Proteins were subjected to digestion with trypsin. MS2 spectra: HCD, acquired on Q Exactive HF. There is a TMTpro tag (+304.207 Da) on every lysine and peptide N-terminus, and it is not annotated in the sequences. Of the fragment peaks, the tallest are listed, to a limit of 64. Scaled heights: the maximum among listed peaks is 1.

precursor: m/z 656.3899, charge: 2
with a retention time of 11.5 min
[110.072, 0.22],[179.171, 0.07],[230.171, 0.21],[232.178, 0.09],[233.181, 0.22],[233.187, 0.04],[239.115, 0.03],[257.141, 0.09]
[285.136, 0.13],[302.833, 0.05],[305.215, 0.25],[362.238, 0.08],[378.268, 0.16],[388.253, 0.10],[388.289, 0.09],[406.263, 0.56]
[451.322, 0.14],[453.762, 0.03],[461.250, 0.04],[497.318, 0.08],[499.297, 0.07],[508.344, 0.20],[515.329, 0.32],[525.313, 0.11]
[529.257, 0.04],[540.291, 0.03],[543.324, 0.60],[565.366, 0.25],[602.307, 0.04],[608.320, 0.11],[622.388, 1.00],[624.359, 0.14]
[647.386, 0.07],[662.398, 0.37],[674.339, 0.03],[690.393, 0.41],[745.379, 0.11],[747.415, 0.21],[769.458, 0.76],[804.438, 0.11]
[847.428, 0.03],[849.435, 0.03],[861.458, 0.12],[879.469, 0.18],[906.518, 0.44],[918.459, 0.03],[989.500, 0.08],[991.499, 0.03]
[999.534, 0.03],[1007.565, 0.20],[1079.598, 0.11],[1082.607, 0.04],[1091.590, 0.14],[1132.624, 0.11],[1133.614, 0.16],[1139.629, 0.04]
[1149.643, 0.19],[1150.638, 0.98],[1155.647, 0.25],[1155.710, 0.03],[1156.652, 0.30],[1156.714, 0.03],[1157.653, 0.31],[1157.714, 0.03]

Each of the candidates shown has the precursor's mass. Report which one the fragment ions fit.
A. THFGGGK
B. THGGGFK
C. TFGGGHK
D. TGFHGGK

It is A, THFGGGK.

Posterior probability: 99%
Interpreted peaks:
y4: 622.388
y5: 769.458
b2: 543.324
b1: 406.263
y6: 906.518
b3: 690.393
a3: 662.398
a2: 515.329
tag ion: 305.215
y3: 565.366
Imm-H: 110.072
b4: 747.415
y2: 508.344
a1: 378.268
y1: 451.322
int HF: 285.136
b6: 861.458
b2-H2O: 525.313
b5: 804.438
int HF-CO: 257.141
precursor-H2O^2+: 647.386
y6^2+: 453.762